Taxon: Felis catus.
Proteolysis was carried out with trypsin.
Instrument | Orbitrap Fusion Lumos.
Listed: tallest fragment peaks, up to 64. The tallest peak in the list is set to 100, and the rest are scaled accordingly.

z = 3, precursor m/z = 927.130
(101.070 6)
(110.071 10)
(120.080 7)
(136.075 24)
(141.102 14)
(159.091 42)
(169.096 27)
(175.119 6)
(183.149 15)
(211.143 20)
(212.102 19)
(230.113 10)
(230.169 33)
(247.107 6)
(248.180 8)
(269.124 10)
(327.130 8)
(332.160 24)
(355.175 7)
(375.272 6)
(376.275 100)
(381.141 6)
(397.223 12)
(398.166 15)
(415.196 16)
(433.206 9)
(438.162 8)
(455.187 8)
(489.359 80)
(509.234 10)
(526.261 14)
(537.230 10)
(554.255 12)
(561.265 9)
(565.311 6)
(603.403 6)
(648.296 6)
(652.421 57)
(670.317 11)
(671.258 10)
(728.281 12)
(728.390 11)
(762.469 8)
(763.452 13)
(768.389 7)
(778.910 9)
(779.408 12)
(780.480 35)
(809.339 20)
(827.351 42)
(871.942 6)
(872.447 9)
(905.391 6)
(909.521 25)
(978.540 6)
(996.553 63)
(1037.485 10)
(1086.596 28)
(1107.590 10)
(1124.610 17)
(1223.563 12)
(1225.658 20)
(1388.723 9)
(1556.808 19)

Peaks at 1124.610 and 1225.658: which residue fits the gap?
The residue mass of threonine (T) is 101.048, which matches the gap of 101.048.

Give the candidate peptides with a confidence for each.
TGDPNGEGVPLWPAYTQSEQYLK[TMT6plex] - very strong, 99%

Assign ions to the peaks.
{"376.275": "y_1 +K[TMT6plex]", "489.359": "y_2 +L", "652.421": "y_3 +Y", "780.480": "y_4 +Q", "909.521": "y_5 +E", "996.553": "y_6 +S", "1124.610": "y_7 +Q", "1225.658": "y_8 +T", "1388.723": "y_9 +Y", "1556.808": "y_11 +PA", "778.910": "y_11²⁺", "871.942": "y_12²⁺ +W", "671.258": "b_7", "728.281": "b_8 +G", "827.351": "b_9 +V", "1037.485": "b_11 +PL", "1223.563": "b_12 +W", "762.469": "y_4-H2O", "763.452": "y_4-NH3", "978.540": "y_6-H2O", "1107.590": "y_7-NH3", "809.339": "b_9-H2O", "141.102": "int PA-CO", "169.096": "int PA", "183.149": "int PL-CO", "211.143": "int PL", "212.102": "int PN", "230.113": "int TQ", "269.124": "int PNG", "327.130": "int DPN", "332.160": "int PAY", "355.175": "int WPA", "397.223": "int PLW", "398.166": "int PNGE", "433.206": "int PAYT", "455.187": "int PNGEG", "554.255": "int PNGEGV", "561.265": "int PAYTQ", "565.311": "int PLWPA", "648.296": "int PAYTQS", "101.070": "Q immonium", "136.075": "Y immonium", "159.091": "W immonium", "230.169": "tag ion", "779.408": "y_11²⁺ isotope", "872.447": "y_12²⁺ isotope"}

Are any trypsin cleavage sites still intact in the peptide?
No, none.

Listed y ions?
y1, y2, y3, y4, y5, y6, y7, y8, y9, y11 and y12.